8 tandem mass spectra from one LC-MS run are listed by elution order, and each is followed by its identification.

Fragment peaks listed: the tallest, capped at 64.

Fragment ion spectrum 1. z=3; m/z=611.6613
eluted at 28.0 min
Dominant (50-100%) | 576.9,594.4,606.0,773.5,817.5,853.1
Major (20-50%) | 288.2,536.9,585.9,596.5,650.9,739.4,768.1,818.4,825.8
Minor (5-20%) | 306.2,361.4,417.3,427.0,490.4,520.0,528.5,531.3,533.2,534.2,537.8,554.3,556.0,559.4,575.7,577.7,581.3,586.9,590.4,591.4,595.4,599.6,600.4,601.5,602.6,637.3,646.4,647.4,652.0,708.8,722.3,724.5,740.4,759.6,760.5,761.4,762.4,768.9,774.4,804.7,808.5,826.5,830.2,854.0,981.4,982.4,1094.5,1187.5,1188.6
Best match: KAVSFIN(+0.98)GYLQGHEIR
Match probability: 98%
Chemical formula: C83H129N23O24
Mass error: +2.2 ppm
Peak identities: 288.2 (y(2)), 306.2 (y(5) 2+), 417.3 (y(3)), 533.2 (b(5)), 536.9 (y(9) 2+), 554.3 (y(4)), 594.4 (y(10) 2+), 606.0 (precursor-H2O 3+), 646.4 (b(6)), 647.4 (b(6) isotope), 650.9 (y(11) 2+), 708.8 (b(13) 2+), 722.3 (y(6)-NH3), 724.5 (y(12) 2+), 739.4 (y(6)), 740.4 (y(6) isotope), 761.4 (b(7)), 768.1 (y(13) 2+), 773.5 (b(14) 2+), 808.5 (y(14)-H2O 2+), 817.5 (y(14) 2+), 830.2 (b(15) 2+), 853.1 (y(15) 2+), 981.4 (b(9)), 1094.5 (b(10)), 1187.5 (y(10)), 1188.6 (y(10) isotope)

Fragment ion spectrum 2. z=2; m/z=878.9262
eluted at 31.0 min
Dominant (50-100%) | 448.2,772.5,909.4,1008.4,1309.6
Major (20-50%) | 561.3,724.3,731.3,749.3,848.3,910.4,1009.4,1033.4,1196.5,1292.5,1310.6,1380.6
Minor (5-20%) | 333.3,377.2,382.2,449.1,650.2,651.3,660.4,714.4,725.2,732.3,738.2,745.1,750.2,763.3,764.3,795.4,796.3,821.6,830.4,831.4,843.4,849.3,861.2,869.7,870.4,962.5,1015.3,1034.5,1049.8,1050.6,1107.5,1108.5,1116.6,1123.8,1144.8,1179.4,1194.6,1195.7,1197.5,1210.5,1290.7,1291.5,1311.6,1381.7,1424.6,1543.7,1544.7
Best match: NVYADSVVNAYIN(+0.98)GEK
Match probability: 90%
Chemical formula: C77H117N19O28
Mass error: +3.6 ppm
Peak identities: 333.3 (y(3)), 377.2 (b(3)), 448.2 (y(4) or b(4)), 561.3 (y(5)), 650.2 (b(6)), 724.3 (y(6)), 725.2 (y(6) isotope), 731.3 (b(7)-H2O), 749.3 (b(7)), 750.2 (b(7) isotope), 763.3 (y(14)-H2O 2+), 772.5 (y(14) 2+), 795.4 (y(7)), 796.3 (y(7) isotope), 830.4 (b(8)-H2O), 831.4 (b(8)-NH3), 848.3 (b(8)), 849.3 (b(8) isotope), 869.7 (precursor-H2O 2+), 909.4 (y(8)), 910.4 (y(8) isotope), 962.5 (b(9)), 1008.4 (y(9)), 1009.4 (y(9) isotope), 1015.3 (b(10)-H2O), 1033.4 (b(10)), 1034.5 (b(10) isotope), 1107.5 (y(10)), 1108.5 (y(10) isotope), 1179.4 (b(11)-NH3), 1194.6 (y(11)), 1195.7 (y(11) isotope), 1196.5 (b(11)), 1197.5 (b(11) isotope), 1291.5 (y(12)-H2O or b(12)-H2O), 1292.5 (y(12)-NH3 or b(12)-NH3), 1309.6 (y(12)), 1310.6 (y(12) isotope), 1380.6 (y(13)), 1381.7 (y(13) isotope), 1424.6 (b(13)), 1543.7 (y(14)), 1544.7 (y(14) isotope)

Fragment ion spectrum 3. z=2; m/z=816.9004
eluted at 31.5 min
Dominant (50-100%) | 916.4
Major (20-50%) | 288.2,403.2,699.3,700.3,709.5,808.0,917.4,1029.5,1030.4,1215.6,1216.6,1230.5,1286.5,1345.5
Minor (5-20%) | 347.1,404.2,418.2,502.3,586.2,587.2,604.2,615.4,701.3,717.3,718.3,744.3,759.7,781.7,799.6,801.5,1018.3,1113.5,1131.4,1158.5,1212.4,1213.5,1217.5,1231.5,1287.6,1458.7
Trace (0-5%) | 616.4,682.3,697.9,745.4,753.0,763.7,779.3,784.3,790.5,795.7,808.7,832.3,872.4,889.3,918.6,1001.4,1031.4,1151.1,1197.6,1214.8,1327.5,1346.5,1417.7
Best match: NTMAGELN(+0.98)GELVDIR
Match probability: 99%
Chemical formula: C67H113N19O26S
Mass error: +2.3 ppm
Peak identities: 288.2 (y(2)), 347.1 (b(3)), 403.2 (y(3)), 404.2 (y(3) isotope), 418.2 (b(4)), 502.3 (y(4)), 586.2 (b(6)-H2O), 587.2 (b(6)-NH3), 604.2 (b(6)), 615.4 (y(5)), 616.4 (y(5) isotope), 699.3 (b(7)-H2O), 700.3 (b(7)-NH3 or y(13)-H2O 2+), 709.5 (y(13) 2+), 717.3 (b(7)), 718.3 (b(7) isotope), 744.3 (y(6)), 745.4 (y(6) isotope), 801.5 (y(7)), 808.0 (precursor-H2O 2+), 832.3 (b(8)), 872.4 (b(9)-NH3), 889.3 (b(9)), 916.4 (y(8)), 917.4 (y(8) isotope), 1001.4 (b(10)-NH3), 1018.3 (b(10)), 1029.5 (y(9)), 1030.4 (y(9) isotope), 1113.5 (b(11)-H2O), 1131.4 (b(11)), 1158.5 (y(10)), 1197.6 (y(11)-H2O), 1213.5 (b(12)-NH3), 1215.6 (y(11)), 1216.6 (y(11) isotope), 1230.5 (b(12)), 1231.5 (b(12) isotope), 1286.5 (y(12)), 1287.6 (y(12) isotope), 1327.5 (b(13)-H2O), 1345.5 (b(13)), 1346.5 (b(13) isotope), 1417.7 (y(13)), 1458.7 (b(14))

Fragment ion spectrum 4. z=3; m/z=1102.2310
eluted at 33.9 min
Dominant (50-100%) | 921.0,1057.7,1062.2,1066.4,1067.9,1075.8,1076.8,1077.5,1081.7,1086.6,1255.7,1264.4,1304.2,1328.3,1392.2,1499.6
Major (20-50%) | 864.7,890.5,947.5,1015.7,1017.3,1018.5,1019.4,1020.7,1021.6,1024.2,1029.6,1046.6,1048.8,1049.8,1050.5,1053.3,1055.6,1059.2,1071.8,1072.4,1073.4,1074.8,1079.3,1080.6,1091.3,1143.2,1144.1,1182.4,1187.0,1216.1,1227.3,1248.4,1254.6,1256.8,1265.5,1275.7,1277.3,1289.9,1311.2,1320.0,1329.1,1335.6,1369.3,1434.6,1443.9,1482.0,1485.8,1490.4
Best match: NVQIIVEGPGHMPLNQIQANMEIQQTIC(+57.02)K selected as M+1
Match probability: 98%
Chemical formula: C141H235N41O44S3
Peak identities: 864.7 (b(16) 2+), 890.5 (y(7)), 921.0 (b(17) 2+), 1019.4 (y(8)), 1020.7 (b(19) 2+), 1077.5 (b(20) 2+), 1080.6 (y(18) 2+), 1143.2 (b(21) 2+), 1254.6 (y(22) 2+), 1264.4 (b(23) 2+ or y(10)), 1275.7 (b(12)), 1328.3 (b(24) 2+), 1335.6 (y(11)), 1392.2 (b(25) 2+), 1482.0 (y(26) 2+), 1485.8 (b(14)), 1499.6 (b(27) 2+)

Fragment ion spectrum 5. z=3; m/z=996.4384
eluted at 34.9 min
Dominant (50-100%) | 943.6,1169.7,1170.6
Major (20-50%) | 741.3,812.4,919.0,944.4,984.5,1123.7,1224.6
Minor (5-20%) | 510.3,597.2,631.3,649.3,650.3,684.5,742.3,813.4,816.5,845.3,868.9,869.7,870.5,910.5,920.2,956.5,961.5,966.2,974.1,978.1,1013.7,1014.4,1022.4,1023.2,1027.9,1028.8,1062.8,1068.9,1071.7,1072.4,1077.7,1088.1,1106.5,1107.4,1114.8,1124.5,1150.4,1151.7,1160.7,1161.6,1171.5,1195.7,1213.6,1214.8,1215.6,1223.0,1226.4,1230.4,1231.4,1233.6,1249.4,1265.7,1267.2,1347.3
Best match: FEGN(+0.98)SIPVSAFVDNEDGTYMAGSSAYEK selected as M+1
Match probability: 90%
Chemical formula: C130H188N30O49S
Source protein: Pyruvate:ferredoxin oxidoreductase (nifJ, A0AAC9W427)
Protein positions: 649-676
Organism: Eubacterium limosum
Peak identities: 510.3 (y(4)), 597.2 (y(5)), 631.3 (b(6)-H2O), 649.3 (b(6)), 650.3 (b(6) isotope), 741.3 (y(7)), 742.3 (y(7) isotope), 812.4 (y(8)), 813.4 (y(8) isotope), 845.3 (b(8)), 919.0 (y(17) 2+), 943.6 (y(9)), 1022.4 (b(19) 2+), 1027.9 (y(19) 2+), 1071.7 (y(20) 2+), 1088.1 (b(20) 2+), 1106.5 (y(10)), 1107.4 (y(10) isotope), 1123.7 (b(21) 2+), 1169.7 (y(22) 2+), 1195.7 (b(23) 2+), 1226.4 (y(23) 2+), 1265.7 (b(25)-H2O 2+)

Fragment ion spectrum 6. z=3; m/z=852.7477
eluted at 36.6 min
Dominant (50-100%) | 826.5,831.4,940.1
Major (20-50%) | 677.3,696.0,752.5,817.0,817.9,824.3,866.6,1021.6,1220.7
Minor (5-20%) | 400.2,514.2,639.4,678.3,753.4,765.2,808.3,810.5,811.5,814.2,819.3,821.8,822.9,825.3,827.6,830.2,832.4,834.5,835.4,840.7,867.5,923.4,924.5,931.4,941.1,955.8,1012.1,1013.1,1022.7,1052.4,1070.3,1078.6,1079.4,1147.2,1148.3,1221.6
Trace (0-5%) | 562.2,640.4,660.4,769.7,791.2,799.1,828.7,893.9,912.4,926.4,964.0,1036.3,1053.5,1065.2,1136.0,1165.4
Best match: AIGHLDPGAASSAEILEVFYNHM(+15.99)P selected as M+1
Match probability: 98%
Chemical formula: C114H171N29O36S
Peak identities: 400.2 (y(3)), 514.2 (y(4)), 639.4 (b(14) 2+), 677.3 (y(5)), 678.3 (y(5) isotope), 696.0 (b(15) 2+), 752.5 (b(16) 2+), 814.2 (b(23) 3+), 817.0 (b(17) 2+), 824.3 (y(6)), 825.3 (y(6) isotope), 826.5 (y(14) 2+), 866.6 (b(18) 2+), 923.4 (y(7)), 924.5 (y(7) isotope), 926.4 (y(17) 2+), 940.1 (b(19) 2+), 1021.6 (b(20) 2+), 1052.4 (y(8)), 1053.5 (y(8) isotope), 1078.6 (b(21) 2+), 1147.2 (b(22) 2+), 1165.4 (y(9)), 1220.7 (b(23) 2+)

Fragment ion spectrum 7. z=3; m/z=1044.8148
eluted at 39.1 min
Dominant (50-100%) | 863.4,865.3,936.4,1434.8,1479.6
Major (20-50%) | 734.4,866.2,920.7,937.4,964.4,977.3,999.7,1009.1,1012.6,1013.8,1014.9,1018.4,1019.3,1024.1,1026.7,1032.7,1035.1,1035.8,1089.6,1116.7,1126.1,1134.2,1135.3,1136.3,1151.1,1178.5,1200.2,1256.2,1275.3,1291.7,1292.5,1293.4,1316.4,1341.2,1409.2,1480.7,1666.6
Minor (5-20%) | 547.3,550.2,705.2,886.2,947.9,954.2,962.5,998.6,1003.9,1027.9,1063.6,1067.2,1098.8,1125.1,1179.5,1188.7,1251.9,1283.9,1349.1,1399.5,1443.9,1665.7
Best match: DFGMVALETVDNPYLGGDTSLAC(+57.02)SAETAAR selected as M+1
Match probability: 99%
Chemical formula: C132H207N35O49S2
Peak identities: 547.3 (y(5)), 550.2 (b(5)), 705.2 (y(7)), 734.4 (b(7)), 863.4 (b(8)), 865.3 (y(8)), 866.2 (y(8) isotope), 920.7 (y(18) 2+), 936.4 (y(9)), 937.4 (y(9) isotope), 947.9 (b(18) 2+), 964.4 (b(9)), 977.3 (y(19) 2+), 998.6 (b(19) 2+), 1035.1 (y(20) 2+), 1063.6 (b(10)), 1089.6 (b(21)-H2O 2+), 1098.8 (b(21) 2+), 1125.1 (b(22)-H2O 2+), 1134.2 (b(22) 2+), 1135.3 (y(22) 2+), 1178.5 (b(11)), 1179.5 (b(11) isotope), 1256.2 (y(24) 2+), 1291.7 (y(25) 2+), 1292.5 (b(12)), 1293.4 (b(12) isotope), 1341.2 (y(26) 2+), 1434.8 (b(28)-H2O 2+ or y(28) 2+), 1443.9 (b(28) 2+), 1479.6 (b(29) 2+), 1665.7 (b(15)), 1666.6 (b(15) isotope)

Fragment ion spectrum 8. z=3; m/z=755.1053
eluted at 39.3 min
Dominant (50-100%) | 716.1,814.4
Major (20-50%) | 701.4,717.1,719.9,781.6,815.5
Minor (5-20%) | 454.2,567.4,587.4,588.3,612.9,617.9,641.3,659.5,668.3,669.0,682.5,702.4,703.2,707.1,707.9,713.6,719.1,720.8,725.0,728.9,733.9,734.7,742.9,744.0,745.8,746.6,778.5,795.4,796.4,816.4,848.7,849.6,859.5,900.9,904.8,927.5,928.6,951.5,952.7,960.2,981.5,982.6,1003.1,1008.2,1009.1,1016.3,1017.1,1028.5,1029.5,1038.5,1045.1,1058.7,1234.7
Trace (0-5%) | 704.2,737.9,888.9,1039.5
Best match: QLIVIDIGEGPVTLINPEITK selected as M+1
Match probability: 99%
Chemical formula: C103H176N24O32
Source protein: Peptide deformylase (def, A0AAC9QU51)
Protein positions: 57-77
Organism: Eubacterium limosum
Peak identities: 454.2 (b(4)), 567.4 (b(5)), 587.4 (y(5)), 588.3 (y(5) isotope), 612.9 (y(11) 2+), 617.9 (b(12) 2+), 641.3 (y(12) 2+), 659.5 (b(13)-H2O 2+), 668.3 (b(13) 2+), 682.5 (b(6)), 701.4 (y(6)), 702.4 (y(6) isotope), 716.1 (b(14)-H2O 2+), 725.0 (b(14) 2+), 734.7 (y(14) 2+), 778.5 (b(7)-NH3), 781.6 (b(15) 2+), 795.4 (b(7)), 814.4 (y(7)), 815.5 (y(7) isotope), 848.7 (y(16) 2+), 927.5 (y(8)), 928.6 (y(8) isotope), 951.5 (b(18) 2+), 981.5 (b(9)), 982.6 (b(9) isotope), 1008.2 (b(19) 2+), 1028.5 (y(9)), 1029.5 (y(9) isotope), 1038.5 (b(10)), 1039.5 (b(10) isotope), 1058.7 (b(20) 2+ or y(20)-H2O 2+), 1234.7 (b(12))

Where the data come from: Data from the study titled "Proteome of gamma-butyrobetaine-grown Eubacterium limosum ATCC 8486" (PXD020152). The material is from Eubacterium limosum. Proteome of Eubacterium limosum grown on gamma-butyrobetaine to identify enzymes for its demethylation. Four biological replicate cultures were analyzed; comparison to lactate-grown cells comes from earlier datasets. The sample: strain: ATCC 8486; genome: CP019962.1; material: cells; treatment: gamma-butyrobetaine as growth substrate; dose: 50 mM; medium: defined anaerobic low salt medium. Protein cleavage by trypsin. Acquisition instrument: Orbitrap Fusion. Expect fragment mass errors of up to 0.5 m/z.